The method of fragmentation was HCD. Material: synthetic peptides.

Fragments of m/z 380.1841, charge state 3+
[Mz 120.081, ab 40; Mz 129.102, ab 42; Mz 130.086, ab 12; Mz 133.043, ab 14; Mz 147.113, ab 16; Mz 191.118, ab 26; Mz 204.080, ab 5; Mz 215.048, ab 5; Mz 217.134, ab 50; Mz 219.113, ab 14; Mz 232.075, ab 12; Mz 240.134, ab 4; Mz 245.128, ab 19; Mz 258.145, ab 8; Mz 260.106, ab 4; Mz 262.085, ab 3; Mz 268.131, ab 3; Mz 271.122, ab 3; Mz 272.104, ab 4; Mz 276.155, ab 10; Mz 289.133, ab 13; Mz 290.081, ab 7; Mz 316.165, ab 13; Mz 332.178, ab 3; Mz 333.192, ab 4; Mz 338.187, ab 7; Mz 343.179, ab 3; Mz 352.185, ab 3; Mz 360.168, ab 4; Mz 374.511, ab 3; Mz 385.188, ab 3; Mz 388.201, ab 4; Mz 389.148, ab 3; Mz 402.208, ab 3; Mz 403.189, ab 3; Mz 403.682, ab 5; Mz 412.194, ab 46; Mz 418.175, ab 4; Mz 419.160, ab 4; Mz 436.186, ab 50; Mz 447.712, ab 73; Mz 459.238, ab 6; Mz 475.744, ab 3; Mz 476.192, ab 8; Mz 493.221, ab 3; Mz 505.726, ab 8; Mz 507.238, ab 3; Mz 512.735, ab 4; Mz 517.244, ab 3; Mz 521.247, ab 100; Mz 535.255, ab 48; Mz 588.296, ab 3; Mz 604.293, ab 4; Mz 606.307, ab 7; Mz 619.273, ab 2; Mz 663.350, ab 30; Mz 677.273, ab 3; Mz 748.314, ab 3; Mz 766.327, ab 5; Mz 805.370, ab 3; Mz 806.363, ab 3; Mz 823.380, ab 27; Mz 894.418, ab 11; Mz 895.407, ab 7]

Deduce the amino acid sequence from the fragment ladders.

For precursor m/z 380.1841 and charge 3+: neutral mass 1137.530 Da.

We read the y series from the C-terminus, starting from water plus a proton (19.018):
y1 147.113: +128.095 = K
y2 276.155: +129.042 = E
y3 436.186: +160.031 = C(+57.02)
y4 535.255: +99.069 = V
y5 663.350: +128.095 = K
y6 823.380: +160.030 = C(+57.02)
y7 894.418: +71.038 = A
Difference between MH+ and the last y ion: 244.12 = a gap, perhaps F + P, or L/I + M

The b series goes from the N-terminus, and its starting value is a proton (1.007):
b2 245.128: +244.121 = a gap, perhaps F + P, or L/I + M
b3 316.165: +71.037 = A
b4 476.192: +160.027 = C(+57.02)
b5 604.293: +128.101 = K

Together the steps give <244.121>AC(cam)KVC(cam)EK, with each open stretch written as its mass.

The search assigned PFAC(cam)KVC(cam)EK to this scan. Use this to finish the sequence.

PF accounts for the 244.121 gap (calc. 244.121).
The whole peptide comes to 1137.531 Da, against 1137.530 measured.

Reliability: 0.99
Ions assigned:
| m/z | ion |
|---|---|
| 147.113 | y1 |
| 276.155 | y2 |
| 436.186 | y3 |
| 535.255 | y4 |
| 268.131 | y4²⁺ |
| 663.350 | y5 |
| 332.178 | y5²⁺ |
| 823.380 | y6 |
| 412.194 | y6²⁺ |
| 894.418 | y7 |
| 447.712 | y7²⁺ |
| 521.247 | y8²⁺ |
| 245.128 | b2 |
| 316.165 | b3 |
| 476.192 | b4 |
| 604.293 | b5 |
| 352.185 | b6²⁺ |
| 129.102 | y1-H2O |
| 130.086 | y1-NH3 |
| 258.145 | y2-H2O |
| 418.175 | y3-H2O |
| 419.160 | y3-NH3 |
| 517.244 | y4-H2O |
| 805.370 | y6-H2O |
| 403.189 | y6-H2O²⁺ |
| 403.682 | y6-NH3²⁺ |
| 512.735 | y8-NH3²⁺ |
| 343.179 | b6-H2O²⁺ |
| 217.134 | a2 |
| 374.511 | p-NH3³⁺ |
| 191.118 | int(FA-CO) |
| 204.080 | int(AC(cam)-CO) |
| 219.113 | int(FA) |
| 232.075 | int(AC(cam)) |
| 260.106 | int(VC(cam)) |
| 262.085 | int(C(cam)E-CO) |
| 289.133 | int(C(cam)K) |
| 290.081 | int(C(cam)E) |
| 360.168 | int(AC(cam)K) |
| 388.201 | int(C(cam)KV) |
| 389.148 | int(VC(cam)E) |
| 459.238 | int(AC(cam)KV) |
| 507.238 | int(FAC(cam)K) |
| 120.081 | immonium F |
| 133.043 | immonium C(cam) |